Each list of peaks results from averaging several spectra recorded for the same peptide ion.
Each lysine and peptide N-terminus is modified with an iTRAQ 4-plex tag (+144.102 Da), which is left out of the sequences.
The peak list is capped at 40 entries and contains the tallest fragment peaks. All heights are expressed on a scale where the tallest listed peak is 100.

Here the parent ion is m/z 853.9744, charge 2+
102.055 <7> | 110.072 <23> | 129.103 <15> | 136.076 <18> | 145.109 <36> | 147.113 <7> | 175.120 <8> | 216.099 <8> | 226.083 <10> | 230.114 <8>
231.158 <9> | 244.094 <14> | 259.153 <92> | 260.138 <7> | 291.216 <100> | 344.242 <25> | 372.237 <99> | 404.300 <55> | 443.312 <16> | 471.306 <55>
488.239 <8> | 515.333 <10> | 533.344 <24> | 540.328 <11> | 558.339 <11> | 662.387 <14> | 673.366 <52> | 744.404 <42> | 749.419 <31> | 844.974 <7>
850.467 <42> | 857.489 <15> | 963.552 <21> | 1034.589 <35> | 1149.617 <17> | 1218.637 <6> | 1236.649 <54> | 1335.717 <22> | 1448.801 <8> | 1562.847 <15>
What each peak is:
291.216 → y1
404.300 → y2
533.344 → y3
662.387 → y4
749.419 → y5
850.467 → y6
963.552 → y7
1034.589 → y8
1149.617 → y9
1236.649 → y10
1335.717 → y11
1448.801 → y12
259.153 → b1
372.237 → b2
471.306 → b3
558.339 → b4
673.366 → b5
744.404 → b6
857.489 → b7
515.333 → y3-H2O
1218.637 → y10-H2O
540.328 → b4-H2O
231.158 → a1
344.242 → a2
443.312 → a3
844.974 → prec-H2O 2+
102.055 → imm E
145.109 → intact tag
Peptide: NIVSDALTSEEIK
Posterior probability: 99%
Modified residues: only the fixed ones; Monoisotopic mass: 1705.9342 Da; Bonds covered: 12 of 12; Protein: High molecular weight rhoptry protein 2 (RhopH2, C0H571); Location: 1267-1279; Organism: Plasmodium falciparum; Order not shown by the fragments: none

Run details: The sample comes from Plasmodium falciparum. Fragmentation mode: HCD.